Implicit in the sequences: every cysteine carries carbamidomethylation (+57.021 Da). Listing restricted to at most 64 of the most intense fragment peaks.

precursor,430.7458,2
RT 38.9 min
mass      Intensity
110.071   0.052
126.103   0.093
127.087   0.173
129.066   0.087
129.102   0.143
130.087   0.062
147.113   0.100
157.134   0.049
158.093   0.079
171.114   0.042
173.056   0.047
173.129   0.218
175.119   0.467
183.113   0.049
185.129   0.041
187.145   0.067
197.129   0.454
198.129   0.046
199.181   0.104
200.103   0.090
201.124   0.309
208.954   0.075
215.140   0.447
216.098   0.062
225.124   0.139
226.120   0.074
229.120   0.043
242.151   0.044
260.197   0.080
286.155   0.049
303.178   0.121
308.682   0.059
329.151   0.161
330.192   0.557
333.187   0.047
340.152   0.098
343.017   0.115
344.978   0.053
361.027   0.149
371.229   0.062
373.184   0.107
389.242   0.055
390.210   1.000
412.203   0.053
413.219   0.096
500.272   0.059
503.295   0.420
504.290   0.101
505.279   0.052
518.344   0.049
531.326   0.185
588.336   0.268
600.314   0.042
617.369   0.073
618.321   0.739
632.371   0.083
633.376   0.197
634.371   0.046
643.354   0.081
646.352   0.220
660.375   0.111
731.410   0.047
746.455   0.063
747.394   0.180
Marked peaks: {"175.12": "y1", "531.33": "y5", "646.35": "y6", "747.39": "y7", "215.14": "b2", "158.09": "y1-NH3", "197.13": "b2-H2O", "187.15": "a2"}
Candidates:
* LTDTAALR [98%]
Elemental formula: C36H65N11O13 | Monoisotopic mass: 859.4763 Da | Error: +0.8 ppm | Explained intensity: 22% | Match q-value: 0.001 | Organism: Mycobacterium tuberculosis

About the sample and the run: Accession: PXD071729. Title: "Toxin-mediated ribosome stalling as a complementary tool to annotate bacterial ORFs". The specimen is from Mycobacterium tuberculosis H37Rv. Cleaved with trypsin. The peptides were measured on Orbitrap Eclipse.